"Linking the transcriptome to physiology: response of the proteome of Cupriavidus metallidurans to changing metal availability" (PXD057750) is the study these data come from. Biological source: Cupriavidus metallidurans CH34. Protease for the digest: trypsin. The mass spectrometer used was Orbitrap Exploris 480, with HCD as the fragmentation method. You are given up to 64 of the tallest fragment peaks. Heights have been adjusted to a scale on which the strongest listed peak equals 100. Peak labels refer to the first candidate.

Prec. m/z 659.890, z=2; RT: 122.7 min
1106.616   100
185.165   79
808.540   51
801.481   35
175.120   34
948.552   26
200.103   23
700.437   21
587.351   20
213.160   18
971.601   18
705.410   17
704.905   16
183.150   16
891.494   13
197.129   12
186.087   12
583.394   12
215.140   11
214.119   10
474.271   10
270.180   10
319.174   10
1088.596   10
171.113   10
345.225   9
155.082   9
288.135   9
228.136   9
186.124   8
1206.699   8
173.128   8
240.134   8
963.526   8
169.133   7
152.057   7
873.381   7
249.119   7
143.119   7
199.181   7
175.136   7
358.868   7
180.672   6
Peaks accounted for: 175.120 [y1] | 345.225 [y3] | 474.271 [y4] | 587.351 [y5] | 700.437 [y6] | 801.481 [y7] | 948.552 [y8] | 1106.616 [y10] | 213.160 [b2] | 270.180 [b3] | 1088.596 [y10-H2O] | 185.165 [a2] | 143.119 [int(AV-CO)] | 171.113 [int(AV)] | 197.129 [int(TL-H2O)] | 215.140 [int(TL)]
Proposed sequence: IVGTFTLLEAVR, 99%
Chemical formula: C61H103N15O17
Bonds covered: 9 of 11
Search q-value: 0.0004
Organism: Cupriavidus metallidurans
Precursor neutral mass: 1317.765 Da
Order not shown by the fragments: I1-V2, A10-V11